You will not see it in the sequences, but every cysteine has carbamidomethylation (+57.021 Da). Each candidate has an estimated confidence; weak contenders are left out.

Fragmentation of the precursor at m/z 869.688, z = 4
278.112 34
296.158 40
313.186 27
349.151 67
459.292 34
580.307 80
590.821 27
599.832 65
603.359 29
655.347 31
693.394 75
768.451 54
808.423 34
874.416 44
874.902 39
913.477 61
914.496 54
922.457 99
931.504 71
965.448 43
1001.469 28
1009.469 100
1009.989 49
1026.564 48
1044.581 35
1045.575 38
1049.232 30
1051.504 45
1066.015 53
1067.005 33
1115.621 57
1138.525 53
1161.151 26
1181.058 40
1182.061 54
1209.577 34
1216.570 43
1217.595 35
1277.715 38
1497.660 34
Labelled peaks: no assignments
Suggested sequence: no confident match
Measured neutral mass: 3474.723 Da

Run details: The sample was taken from Homo sapiens. Tandem mass spectra were obtained on Q Exactive.